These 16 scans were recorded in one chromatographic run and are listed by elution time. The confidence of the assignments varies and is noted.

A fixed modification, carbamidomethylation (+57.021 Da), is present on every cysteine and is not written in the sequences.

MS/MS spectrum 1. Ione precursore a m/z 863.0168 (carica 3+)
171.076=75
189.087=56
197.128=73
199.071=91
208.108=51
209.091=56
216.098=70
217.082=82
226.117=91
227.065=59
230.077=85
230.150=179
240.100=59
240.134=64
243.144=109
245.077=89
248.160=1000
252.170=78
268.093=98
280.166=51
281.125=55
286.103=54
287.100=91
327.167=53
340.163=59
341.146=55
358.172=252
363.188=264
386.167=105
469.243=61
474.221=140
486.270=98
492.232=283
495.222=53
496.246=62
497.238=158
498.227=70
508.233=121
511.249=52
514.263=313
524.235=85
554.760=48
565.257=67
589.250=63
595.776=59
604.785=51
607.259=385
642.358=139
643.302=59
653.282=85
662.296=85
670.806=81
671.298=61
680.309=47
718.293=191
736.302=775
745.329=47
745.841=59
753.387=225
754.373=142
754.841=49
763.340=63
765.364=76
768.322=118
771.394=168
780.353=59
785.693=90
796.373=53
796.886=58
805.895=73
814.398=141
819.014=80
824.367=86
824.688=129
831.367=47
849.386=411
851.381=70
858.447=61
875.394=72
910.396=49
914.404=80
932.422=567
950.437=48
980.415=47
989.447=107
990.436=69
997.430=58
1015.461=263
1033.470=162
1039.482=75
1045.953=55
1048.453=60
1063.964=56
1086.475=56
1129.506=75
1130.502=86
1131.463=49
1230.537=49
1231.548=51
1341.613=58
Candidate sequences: {"KNDGVKESSES[Phospho]TNT[Phospho]TIEDEDTK": "25%", "KNDGVKESSEST[Phospho]NT[Phospho]TIEDEDTK": "15%", "KNDGVKESSES[Phospho]T[Phospho]NTTIEDEDTK": "10%", "KNDGVKESS[Phospho]ESTNT[Phospho]TIEDEDTK": "10%"}
Neutral mass: 2586.029 Da
Fragment annotation for the leading candidate:
| m/z | ion |
|---|---|
| 171.08 | b3-NH3++ |
| 189.09 | internal-ES-CO |
| 199.07 | internal-ES-H2O |
| 216.10 | internal-TN |
| 217.08 | internal-ES |
| 226.12 | b2-NH3 |
| 227.07 | internal-ED-H2O |
| 230.08 | internal-ND |
| 230.15 | y2-H2O |
| 243.14 | b2 |
| 245.08 | internal-ED |
| 248.16 | y2 |
| 287.10 | internal-NDG |
| 340.16 | b3-H2O |
| 341.15 | b3-NH3 |
| 358.17 | b3 |
| 363.19 | y3 |
| 386.17 | internal-NDGV |
| 474.22 | y4-H2O |
| 486.27 | a5 |
| 492.23 | y4 |
| 496.25 | b5-H2O |
| 497.24 | b5-NH3 |
| 514.26 | b5 |
| 589.25 | y5-H2O |
| 607.26 | y5 |
| 642.36 | b6 |
| 718.29 | y6-H2O |
| 736.30 | y6 |
| 753.39 | b7-H2O |
| 754.37 | b7-NH3 |
| 771.39 | b7 |
| 831.37 | y7-H2O |
| 849.39 | y7 |
| 932.42 | y8-H2O |
| 950.44 | y8 |
| 1033.47 | y9-H3PO4 |
| 1131.46 | y9 |

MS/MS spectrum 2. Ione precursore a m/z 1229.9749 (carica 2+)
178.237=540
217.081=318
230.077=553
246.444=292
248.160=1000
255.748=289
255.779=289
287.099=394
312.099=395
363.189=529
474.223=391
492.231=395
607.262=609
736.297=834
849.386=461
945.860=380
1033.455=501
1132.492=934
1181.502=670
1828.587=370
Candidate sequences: {"NDGVKES[Phospho]S[Phospho]ESTNTTIEDEDTK": "10%", "NDGVKES[Phospho]SES[Phospho]TNTTIEDEDTK": "10%", "NDGVKESS[Phospho]ES[Phospho]TNTTIEDEDTK": "10%", "NDGVKESSES[Phospho]TNTT[Phospho]IEDEDTK": "10%"}
Neutral mass: 2457.935 Da
Fragment annotation for the leading candidate:
| m/z | ion |
|---|---|
| 217.08 | internal-ES |
| 230.08 | b2 |
| 248.16 | y2 |
| 287.10 | b3 |
| 363.19 | y3 |
| 474.22 | y4-H2O |
| 492.23 | y4 |
| 607.26 | y5 |
| 736.30 | y6 |
| 849.39 | y7 |

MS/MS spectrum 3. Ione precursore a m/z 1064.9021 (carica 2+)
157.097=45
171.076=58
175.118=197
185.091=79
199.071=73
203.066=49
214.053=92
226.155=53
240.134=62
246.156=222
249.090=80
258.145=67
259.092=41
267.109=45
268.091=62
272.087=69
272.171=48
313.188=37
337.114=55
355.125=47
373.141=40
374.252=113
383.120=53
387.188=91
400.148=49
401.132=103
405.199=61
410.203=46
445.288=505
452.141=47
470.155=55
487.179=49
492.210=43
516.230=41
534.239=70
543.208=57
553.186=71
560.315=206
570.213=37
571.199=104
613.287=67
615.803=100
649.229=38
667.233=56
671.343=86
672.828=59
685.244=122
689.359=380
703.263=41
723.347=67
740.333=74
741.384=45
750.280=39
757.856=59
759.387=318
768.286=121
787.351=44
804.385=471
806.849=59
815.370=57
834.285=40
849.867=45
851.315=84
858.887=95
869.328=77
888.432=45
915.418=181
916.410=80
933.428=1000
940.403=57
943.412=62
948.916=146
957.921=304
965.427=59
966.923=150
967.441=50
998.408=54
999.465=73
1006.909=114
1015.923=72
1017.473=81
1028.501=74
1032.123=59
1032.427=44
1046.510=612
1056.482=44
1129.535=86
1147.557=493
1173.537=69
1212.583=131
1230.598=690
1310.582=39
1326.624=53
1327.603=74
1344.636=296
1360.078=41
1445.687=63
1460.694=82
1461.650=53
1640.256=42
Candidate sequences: {"ESSDS[Phospho]TNT[Phospho]TIEDEDAKAR": "75%", "ES[Phospho]SDSTNT[Phospho]TIEDEDAKAR": "10%", "ESS[Phospho]DSTNT[Phospho]TIEDEDAKAR": "10%"}
Taxon: Mus musculus | Neutral mass: 2127.790 Da
Fragment annotation for the leading candidate:
| m/z | ion |
|---|---|
| 175.12 | y1 |
| 199.07 | b2-H2O |
| 203.07 | internal-SD |
| 246.16 | y2 |
| 374.25 | y3 |
| 401.13 | b4-H2O |
| 445.29 | y4 |
| 560.32 | y5 |
| 615.80 | y11-H3PO4++ |
| 671.34 | y6-H2O |
| 672.83 | y12-H3PO4++ |
| 689.36 | y6 |
| 723.35 | y13-H3PO4++ |
| 787.35 | y7-NH3 |
| 804.39 | y7 |
| 806.85 | y14-H3PO4++ |
| 915.42 | y8-H2O |
| 916.41 | y8-NH3 |
| 933.43 | y8 |
| 1028.50 | y9-H2O |
| 1046.51 | y9 |
| 1147.56 | y10 |
| 1230.60 | y11-H3PO4 |
| 1344.64 | y12-H3PO4 |
| 1445.69 | y13-H3PO4 |

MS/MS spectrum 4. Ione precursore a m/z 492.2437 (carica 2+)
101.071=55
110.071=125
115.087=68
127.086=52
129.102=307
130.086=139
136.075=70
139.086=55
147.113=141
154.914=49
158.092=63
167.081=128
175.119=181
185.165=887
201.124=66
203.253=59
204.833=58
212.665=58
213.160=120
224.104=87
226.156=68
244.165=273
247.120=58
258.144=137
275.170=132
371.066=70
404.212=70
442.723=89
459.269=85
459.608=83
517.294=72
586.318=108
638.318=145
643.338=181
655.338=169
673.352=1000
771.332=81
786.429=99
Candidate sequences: {"VISS[Phospho]IEQK": "80%", "VIS[Phospho]SIEQK": "15%"}
Neutral mass: 982.473 Da
Fragment annotation for the leading candidate:
| m/z | ion |
|---|---|
| 101.07 | imm. Q |
| 129.10 | y1-H2O |
| 130.09 | y1-NH3 |
| 147.11 | y1 |
| 185.17 | a2 |
| 201.12 | internal-IS |
| 213.16 | b2 |
| 258.14 | y2-NH3 |
| 275.17 | y2 |
| 404.21 | y3 |
| 517.29 | y4 |
| 586.32 | y5-H3PO4 |
| 673.35 | y6-H3PO4 |
| 771.33 | y6 |
| 786.43 | y7-H3PO4 |

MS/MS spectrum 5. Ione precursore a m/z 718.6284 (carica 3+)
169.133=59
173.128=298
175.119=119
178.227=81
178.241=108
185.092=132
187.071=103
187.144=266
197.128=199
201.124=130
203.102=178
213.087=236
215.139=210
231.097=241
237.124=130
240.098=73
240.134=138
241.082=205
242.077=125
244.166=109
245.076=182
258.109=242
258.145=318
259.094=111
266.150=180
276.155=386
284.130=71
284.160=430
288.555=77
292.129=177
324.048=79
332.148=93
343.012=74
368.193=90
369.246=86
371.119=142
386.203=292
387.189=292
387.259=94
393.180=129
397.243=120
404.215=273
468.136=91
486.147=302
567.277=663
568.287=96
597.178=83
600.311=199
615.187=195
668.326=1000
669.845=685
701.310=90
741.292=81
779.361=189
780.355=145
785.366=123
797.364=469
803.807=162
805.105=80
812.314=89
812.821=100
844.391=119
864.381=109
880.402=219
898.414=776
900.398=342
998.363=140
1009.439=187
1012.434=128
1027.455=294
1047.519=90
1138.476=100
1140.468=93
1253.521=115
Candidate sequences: {"LTS[Phospho]IGSDEDEETETYQEK": "60%", "LTSIGS[Phospho]DEDEETETYQEK": "30%", "LT[Phospho]SIGSDEDEETETYQEK": "5%"}
Neutral mass: 2152.863 Da
Fragment annotation for the leading candidate:
| m/z | ion |
|---|---|
| 187.14 | a2 |
| 197.13 | b2-H2O |
| 203.10 | internal-ET-CO |
| 213.09 | internal-ET-H2O |
| 215.14 | b2 |
| 231.10 | internal-ET |
| 240.10 | internal-QE-H2O |
| 241.08 | internal-EE-H2O |
| 245.08 | internal-DE |
| 258.11 | internal-QE |
| 258.15 | y2-H2O |
| 259.09 | internal-EE |
| 276.16 | y2 |
| 284.16 | b3-H3PO4 |
| 292.13 | internal-YQ |
| 386.20 | y3-H2O |
| 387.19 | y3-NH3 |
| 393.18 | internal-TYQ |
| 397.24 | b4-H3PO4 |
| 404.22 | y3 |
| 567.28 | y4 |
| 668.33 | y5 |
| 779.36 | y6-H2O |
| 785.37 | b8-H3PO4 |
| 797.36 | y6 |
| 880.40 | y7-H2O |
| 898.41 | y7 |
| 900.40 | b9-H3PO4 |
| 998.36 | b9 |
| 1009.44 | y8-H2O |
| 1027.46 | y8 |
| 1138.48 | y9-H2O |
| 1253.52 | y10-H2O |

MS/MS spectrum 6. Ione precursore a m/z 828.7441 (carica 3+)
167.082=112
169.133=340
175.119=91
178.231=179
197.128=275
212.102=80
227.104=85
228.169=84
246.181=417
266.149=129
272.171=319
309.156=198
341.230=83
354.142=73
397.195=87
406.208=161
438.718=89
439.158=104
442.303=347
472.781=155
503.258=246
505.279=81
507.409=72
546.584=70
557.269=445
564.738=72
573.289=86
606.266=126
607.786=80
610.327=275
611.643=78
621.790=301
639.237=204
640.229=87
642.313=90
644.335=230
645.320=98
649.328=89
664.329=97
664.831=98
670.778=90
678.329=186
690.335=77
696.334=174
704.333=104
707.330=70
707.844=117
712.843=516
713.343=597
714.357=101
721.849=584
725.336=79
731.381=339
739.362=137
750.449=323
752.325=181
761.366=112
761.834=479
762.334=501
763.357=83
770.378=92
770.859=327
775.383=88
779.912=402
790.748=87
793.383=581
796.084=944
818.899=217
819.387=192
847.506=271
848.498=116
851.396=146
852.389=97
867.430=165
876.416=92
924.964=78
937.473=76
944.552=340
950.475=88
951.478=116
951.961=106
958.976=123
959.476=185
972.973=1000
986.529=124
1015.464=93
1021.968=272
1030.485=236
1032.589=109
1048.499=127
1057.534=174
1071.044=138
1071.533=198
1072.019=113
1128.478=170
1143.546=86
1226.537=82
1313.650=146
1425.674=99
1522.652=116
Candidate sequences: {"TGIRTDS[Phospho]REDEISPPPPNPVVK": "75%", "T[Phospho]GIRTDSREDEISPPPPNPVVK": "10%", "TGIRT[Phospho]DSREDEISPPPPNPVVK": "5%"}
Taxon: Mus musculus | Neutral mass: 2483.210 Da
Fragment annotation for the leading candidate:
| m/z | ion |
|---|---|
| 228.17 | y2-H2O |
| 246.18 | y2 |
| 309.16 | internal-PPN |
| 406.21 | internal-PPPN |
| 442.30 | y4 |
| 472.78 | y9++ |
| 503.26 | internal-PPPPN |
| 505.28 | internal-PPNPV |
| 557.27 | b10-H3PO4++ |
| 606.27 | b10++ |
| 621.79 | b11-H3PO4++ |
| 644.34 | b6 |
| 670.78 | b11++ |
| 678.33 | b12-H3PO4++ |
| 721.85 | b13-H3PO4++ |
| 750.45 | y7 |
| 761.83 | b13-H2O++ |
| 762.33 | b13-NH3++ |
| 770.38 | b14-H3PO4++ |
| 796.08 | prec-H3PO4+++ |
| 818.90 | b15-H3PO4++ |
| 847.51 | y8 |
| 867.43 | b16-H3PO4++ |
| 944.55 | y9 |
| 972.97 | b18-H3PO4++ |
| 1021.97 | b18++ |
| 1071.04 | b20-H3PO4++ |
| 1522.65 | b13-H2O |

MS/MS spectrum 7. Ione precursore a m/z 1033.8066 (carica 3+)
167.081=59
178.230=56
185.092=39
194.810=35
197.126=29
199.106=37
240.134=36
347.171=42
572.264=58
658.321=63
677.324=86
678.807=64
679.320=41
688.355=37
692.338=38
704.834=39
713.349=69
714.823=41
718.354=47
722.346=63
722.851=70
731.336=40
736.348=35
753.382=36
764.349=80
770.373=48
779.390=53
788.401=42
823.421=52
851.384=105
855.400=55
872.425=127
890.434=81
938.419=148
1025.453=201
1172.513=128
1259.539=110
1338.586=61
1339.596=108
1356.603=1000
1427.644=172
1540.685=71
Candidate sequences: {"S[Phospho]SPKEELHPTASSQLAPSFSSSSSSSSGPR": "45%", "SS[Phospho]PKEELHPTASSQLAPSFSSSSSSSSGPR": "40%"}
Taxon: Mus musculus | Neutral mass: 3098.398 Da
Fragment annotation for the leading candidate:
| m/z | ion |
|---|---|
| 167.08 | internal-SP-H2O |
| 185.09 | internal-SP |
| 572.26 | internal-PTASSQ |
| 677.32 | y7 |
| 678.81 | y14++ |
| 753.38 | b7-H3PO4 |
| 764.35 | y8 |
| 823.42 | b16-H3PO4++ |
| 851.38 | y9 |
| 890.43 | b8-H3PO4 |
| 938.42 | y10 |
| 1025.45 | y11 |
| 1172.51 | y12 |
| 1259.54 | y13 |
| 1338.59 | y14-H2O |
| 1339.60 | y14-NH3 |
| 1356.60 | y14 |
| 1427.64 | y15 |

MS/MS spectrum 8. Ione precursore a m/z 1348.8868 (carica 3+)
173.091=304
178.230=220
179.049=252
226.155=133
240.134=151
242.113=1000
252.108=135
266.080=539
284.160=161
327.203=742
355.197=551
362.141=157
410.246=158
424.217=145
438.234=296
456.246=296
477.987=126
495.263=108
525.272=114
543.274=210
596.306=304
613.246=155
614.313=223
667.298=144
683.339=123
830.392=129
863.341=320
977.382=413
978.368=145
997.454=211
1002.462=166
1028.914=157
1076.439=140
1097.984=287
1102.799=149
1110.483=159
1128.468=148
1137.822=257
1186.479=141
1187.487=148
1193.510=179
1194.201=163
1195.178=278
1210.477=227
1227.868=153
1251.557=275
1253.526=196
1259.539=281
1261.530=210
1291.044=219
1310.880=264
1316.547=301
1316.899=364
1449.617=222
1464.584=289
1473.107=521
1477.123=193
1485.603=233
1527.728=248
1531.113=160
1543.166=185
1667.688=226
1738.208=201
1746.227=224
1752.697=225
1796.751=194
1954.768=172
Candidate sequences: {"TAS[Phospho]LTSASSVDGSRPQPCAHSDSSEGMGQVNHTMEVSC": "75%", "T[Phospho]ASLTSASSVDGSRPQPCAHSDSSEGMGQVNHTMEVSC": "10%"}
Taxon: Mus musculus | Neutral mass: 4043.639 Da
Fragment annotation for the leading candidate:
| m/z | ion |
|---|---|
| 173.09 | b2 |
| 179.05 | y1 |
| 242.11 | b3-H3PO4 |
| 252.11 | internal-NH |
| 266.08 | y2 |
| 355.20 | b4-H3PO4 |
| 362.14 | internal-TME |
| 456.25 | b5-H3PO4 |
| 543.27 | b6-H3PO4 |
| 614.31 | b7-H3PO4 |
| 863.34 | y7 |
| 977.38 | y8 |
| 1002.46 | b11-H3PO4 |
| 1076.44 | y9 |
| 1097.98 | b22-H3PO4++ |
| 1187.49 | y10-NH3 |
| 1210.48 | y22++ |
| 1261.53 | y11 |
| 1449.62 | y13 |
| 1464.58 | y27-NH3++ |
| 1473.11 | y27++ |
| 1527.73 | b16-H3PO4 |
| 1746.23 | y33++ |
| 1752.70 | y16 |
| 1796.75 | y34++ |
| 1954.77 | y18 |

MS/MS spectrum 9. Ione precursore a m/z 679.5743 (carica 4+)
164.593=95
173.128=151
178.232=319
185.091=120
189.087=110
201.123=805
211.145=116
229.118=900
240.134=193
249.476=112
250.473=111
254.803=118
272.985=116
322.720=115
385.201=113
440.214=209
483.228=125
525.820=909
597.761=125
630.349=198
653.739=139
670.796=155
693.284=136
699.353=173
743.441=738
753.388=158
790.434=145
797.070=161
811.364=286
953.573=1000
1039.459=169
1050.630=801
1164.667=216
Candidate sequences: {"VEMPRQNS[Phospho]DPTSENPPLPTRIEK": "80%", "VEMPRQNSDPTS[Phospho]ENPPLPTRIEK": "5%"}
Taxon: Mus musculus | Neutral mass: 2714.268 Da
Fragment annotation for the leading candidate:
| m/z | ion |
|---|---|
| 189.09 | internal-TS |
| 201.12 | a2 |
| 211.15 | internal-PL |
| 229.12 | b2 |
| 385.20 | internal-MPR |
| 525.82 | y9++ |
| 743.44 | y6 |
| 953.57 | y8 |
| 1039.46 | b9-H3PO4 |
| 1050.63 | y9 |
| 1164.67 | y10 |

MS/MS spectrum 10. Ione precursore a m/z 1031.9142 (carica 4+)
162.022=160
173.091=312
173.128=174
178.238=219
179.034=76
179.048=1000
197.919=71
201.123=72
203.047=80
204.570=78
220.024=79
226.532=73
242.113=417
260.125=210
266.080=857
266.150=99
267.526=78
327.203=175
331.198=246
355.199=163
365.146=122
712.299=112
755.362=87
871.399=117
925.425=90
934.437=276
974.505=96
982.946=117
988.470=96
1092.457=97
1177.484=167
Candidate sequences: unidentified
Neutral mass: 4123.628 Da

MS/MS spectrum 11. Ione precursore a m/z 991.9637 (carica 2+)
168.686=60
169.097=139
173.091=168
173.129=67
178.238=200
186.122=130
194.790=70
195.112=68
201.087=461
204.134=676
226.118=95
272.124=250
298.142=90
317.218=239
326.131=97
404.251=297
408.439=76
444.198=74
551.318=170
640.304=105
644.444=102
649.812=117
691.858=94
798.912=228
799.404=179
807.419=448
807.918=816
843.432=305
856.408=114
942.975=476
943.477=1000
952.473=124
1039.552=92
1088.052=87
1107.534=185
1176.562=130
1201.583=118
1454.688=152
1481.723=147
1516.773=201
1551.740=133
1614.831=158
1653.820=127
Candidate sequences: {"AEAPPLQREDS[Phospho]GTFSLGK": "85%", "AEAPPLQREDSGT[Phospho]FSLGK": "15%"}
Explained intensity: 67% | Taxon: Mus musculus | Neutral mass: 1981.913 Da | Residues whose order the peaks leave open: A1-E2, P4-D10, S11-T13, G17-K18
Fragment annotation for the leading candidate:
| m/z | ion |
|---|---|
| 169.10 | internal-AP |
| 173.09 | a2 |
| 186.12 | y2-H2O |
| 195.11 | internal-PP |
| 201.09 | b2 |
| 204.13 | y2 |
| 272.12 | b3 |
| 298.14 | internal-EAP |
| 317.22 | y3 |
| 404.25 | y4 |
| 551.32 | y5 |
| 807.42 | y15-H3PO4++ |
| 807.92 | y15-H3PO4++ 13C |
| 856.41 | y15++ |
| 942.98 | prec-H3PO4++ |
| 943.48 | prec-H3PO4++ 13C |
| 1107.53 | b10 |
| 1176.56 | b11-H3PO4 |
| 1516.77 | y14-H3PO4 |

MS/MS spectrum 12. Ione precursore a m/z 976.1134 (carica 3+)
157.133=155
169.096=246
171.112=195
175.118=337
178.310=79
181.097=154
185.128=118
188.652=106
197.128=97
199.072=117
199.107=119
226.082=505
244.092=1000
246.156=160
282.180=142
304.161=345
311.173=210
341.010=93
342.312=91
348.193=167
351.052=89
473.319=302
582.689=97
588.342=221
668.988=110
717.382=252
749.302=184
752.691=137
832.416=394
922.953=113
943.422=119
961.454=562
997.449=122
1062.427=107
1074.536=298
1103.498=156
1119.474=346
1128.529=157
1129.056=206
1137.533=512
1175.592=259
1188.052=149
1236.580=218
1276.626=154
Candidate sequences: {"ENIPTPALESTES[Phospho]SNTTIEDEDVKAR": "30%", "ENIPTPALES[Phospho]TESSNTTIEDEDVKAR": "25%", "ENIPTPALESTESS[Phospho]NTTIEDEDVKAR": "20%", "ENIPTPALEST[Phospho]ESSNTTIEDEDVKAR": "15%"}
Taxon: Mus musculus | Neutral mass: 2925.318 Da
Fragment annotation for the leading candidate:
| m/z | ion |
|---|---|
| 157.13 | internal-AL-CO |
| 169.10 | internal-PA |
| 171.11 | internal-PT-CO |
| 175.12 | y1 |
| 181.10 | internal-PT-H2O |
| 185.13 | internal-AL |
| 199.11 | internal-PT |
| 226.08 | b2-H2O |
| 244.09 | b2 |
| 246.16 | y2 |
| 282.18 | internal-PAL |
| 473.32 | y4 |
| 588.34 | y5 |
| 717.38 | y6 |
| 832.42 | y7 |
| 961.45 | y8 |
| 1074.54 | y9 |
| 1137.53 | y21-H3PO4++ |
| 1175.59 | y10 |
| 1188.05 | y22-H3PO4++ |
| 1236.58 | y23-H3PO4++ |
| 1276.63 | y11 |

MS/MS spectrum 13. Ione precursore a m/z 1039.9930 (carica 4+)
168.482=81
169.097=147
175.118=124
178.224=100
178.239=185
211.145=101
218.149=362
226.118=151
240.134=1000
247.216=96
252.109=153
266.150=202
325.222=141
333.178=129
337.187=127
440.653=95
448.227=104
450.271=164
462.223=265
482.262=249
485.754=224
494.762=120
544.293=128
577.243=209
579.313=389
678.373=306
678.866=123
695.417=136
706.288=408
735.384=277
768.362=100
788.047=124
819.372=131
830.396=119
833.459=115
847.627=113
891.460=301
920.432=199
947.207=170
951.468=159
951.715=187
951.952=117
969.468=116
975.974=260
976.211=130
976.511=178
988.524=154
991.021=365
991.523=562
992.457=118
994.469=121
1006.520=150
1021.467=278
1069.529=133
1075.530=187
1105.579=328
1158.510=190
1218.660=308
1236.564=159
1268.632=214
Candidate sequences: {"GS[Phospho]LPPAALEPQTTVIHNPVDGIKESSDSTNTTIEDEDAK": "60%", "GSLPPAALEPQTTVIHNPVDGIKESS[Phospho]DSTNTTIEDEDAK": "5%", "GSLPPAALEPQTTVIHNPVDGIKES[Phospho]SDSTNTTIEDEDAK": "5%"}
Neutral mass: 4155.943 Da
Fragment annotation for the leading candidate:
| m/z | ion |
|---|---|
| 218.15 | y2 |
| 240.13 | b3-H3PO4 |
| 266.15 | internal-PPA |
| 333.18 | y3 |
| 337.19 | b4-H3PO4 |
| 448.23 | internal-HNPV |
| 450.27 | internal-PPAAL |
| 462.22 | y4 |
| 482.26 | internal-PAALE |
| 577.24 | y5 |
| 579.31 | internal-PPAALE |
| 706.29 | y6 |
| 819.37 | y7 |
| 920.43 | y8 |
| 1021.47 | y9 |
| 1236.56 | y11 |

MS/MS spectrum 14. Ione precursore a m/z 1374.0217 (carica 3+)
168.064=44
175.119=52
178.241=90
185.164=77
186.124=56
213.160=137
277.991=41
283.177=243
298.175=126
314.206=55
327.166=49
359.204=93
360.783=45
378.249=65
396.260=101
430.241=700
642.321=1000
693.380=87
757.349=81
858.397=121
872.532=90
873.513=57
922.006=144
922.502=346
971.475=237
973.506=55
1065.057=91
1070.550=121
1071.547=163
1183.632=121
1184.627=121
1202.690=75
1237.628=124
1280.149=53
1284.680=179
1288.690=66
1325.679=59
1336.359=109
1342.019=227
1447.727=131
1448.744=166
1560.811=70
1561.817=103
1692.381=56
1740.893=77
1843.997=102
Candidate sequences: {"VLTPT[Phospho]QVMNRPSSISWDGLDPGKLYTLVLTDPDAPSR": "20%", "VLTPTQVMNRPS[Phospho]SISWDGLDPGKLYTLVLTDPDAPSR": "20%", "VLTPTQVMNRPSSIS[Phospho]WDGLDPGKLYTLVLTDPDAPSR": "20%", "VLTPTQVMNRPSS[Phospho]ISWDGLDPGKLYTLVLTDPDAPSR": "20%"}
Taxon: Mus musculus | Neutral mass: 4119.043 Da
Fragment annotation for the leading candidate:
| m/z | ion |
|---|---|
| 175.12 | y1 |
| 185.16 | a2 |
| 186.12 | internal-GK |
| 213.16 | b2 |
| 283.18 | internal-PGK |
| 314.21 | b3 |
| 359.20 | y3 |
| 396.26 | internal-PGKL |
| 430.24 | y4 |
| 642.32 | y6 |
| 757.35 | y7 |
| 858.40 | y8 |
| 922.01 | y17++ |
| 971.48 | y9 |
| 1070.55 | y10 |
| 1183.63 | y11 |
| 1184.63 | y11 13C |
| 1284.68 | y12 |
| 1447.73 | y13 |
| 1560.81 | y14 |
| 1561.82 | y14 13C |

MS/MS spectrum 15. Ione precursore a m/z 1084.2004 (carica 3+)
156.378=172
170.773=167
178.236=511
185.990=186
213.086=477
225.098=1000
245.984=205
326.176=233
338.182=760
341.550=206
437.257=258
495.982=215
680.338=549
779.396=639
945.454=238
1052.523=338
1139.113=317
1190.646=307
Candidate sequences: {"SHLVNEVPVLAS[Phospho]PDLLS[Phospho]EVSEMKQDLIK": "50%", "SHLVNEVPVLAS[Phospho]PDLLSEVS[Phospho]EMKQDLIK": "5%"}
Neutral mass: 3249.579 Da
Fragment annotation for the leading candidate:
| m/z | ion |
|---|---|
| 213.09 | internal-PD |
| 225.10 | b2 |
| 338.18 | b3 |
| 437.26 | b4 |
| 680.34 | b6 |
| 779.40 | b7 |
| 1190.65 | y10 |

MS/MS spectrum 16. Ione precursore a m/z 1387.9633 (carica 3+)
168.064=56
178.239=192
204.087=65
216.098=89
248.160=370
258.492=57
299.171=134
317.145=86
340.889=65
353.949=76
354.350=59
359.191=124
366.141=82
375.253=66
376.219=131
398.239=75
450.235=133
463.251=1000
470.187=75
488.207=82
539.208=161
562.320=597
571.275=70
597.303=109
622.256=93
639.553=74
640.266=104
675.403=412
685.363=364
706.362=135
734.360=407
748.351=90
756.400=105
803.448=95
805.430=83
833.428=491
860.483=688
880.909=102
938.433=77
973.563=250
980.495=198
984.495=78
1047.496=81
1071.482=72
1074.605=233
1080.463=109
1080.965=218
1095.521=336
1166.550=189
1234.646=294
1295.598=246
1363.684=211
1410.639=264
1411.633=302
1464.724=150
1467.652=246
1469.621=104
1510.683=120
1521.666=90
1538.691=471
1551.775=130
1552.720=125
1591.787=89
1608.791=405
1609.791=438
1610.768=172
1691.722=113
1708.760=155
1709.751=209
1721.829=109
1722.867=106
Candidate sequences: {"[Gln->pyro-Glu]-QPLQFHVFDAEDGATS[Phospho]PSSDTFLGSTECTLGQIVSQTK": "50%", "[Gln->pyro-Glu]-QPLQFHVFDAEDGATSPSS[Phospho]DTFLGSTECTLGQIVSQTK": "20%", "[Gln->pyro-Glu]-QPLQFHVFDAEDGATSPS[Phospho]SDTFLGSTECTLGQIVSQTK": "15%", "[Gln->pyro-Glu]-QPLQFHVFDAEDGATSPSSDT[Phospho]FLGSTECTLGQIVSQTK": "10%"}
Taxon: Mus musculus | Neutral mass: 4160.868 Da
Fragment annotation for the leading candidate:
| m/z | ion |
|---|---|
| 216.10 | internal-SQ |
| 248.16 | y2 |
| 299.17 | internal-LGQ |
| 317.15 | internal-SQT |
| 359.19 | y3-NH3 |
| 376.22 | y3 |
| 398.24 | internal-GQIV |
| 450.24 | b4 |
| 463.25 | y4 |
| 562.32 | y5 |
| 597.30 | b5 |
| 675.40 | y6 |
| 706.36 | a6 |
| 734.36 | b6 |
| 805.43 | a7 |
| 833.43 | b7 |
| 860.48 | y8 |
| 973.56 | y9 |
| 980.50 | b8 |
| 1074.61 | y10 |
| 1095.52 | b9 |
| 1166.55 | b10 |
| 1234.65 | y11 |
| 1295.60 | b11 |
| 1363.68 | y12 |
| 1410.64 | b12 |
| 1411.63 | b12 13C |
| 1464.72 | y13 |
| 1467.65 | b13 |
| 1521.67 | b14-NH3 |
| 1538.69 | b14 |
| 1551.78 | y14 |
| 1608.79 | y15 |
| 1609.79 | y15 13C |
| 1708.76 | b16-H3PO4 |
| 1709.75 | b16-H3PO4 13C |

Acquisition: The sample was obtained from Mus musculus. Sample conditions: strain: C57; material: sensorimotor cortex homogenate; treatment: alpha-synuclein preformed fibrils; time: 3 months post-injection; extract: phosphopeptide enrichment (PolyMAC). enzyme=trypsin. Instrument and fragmentation method: Orbitrap Fusion Lumos, HCD.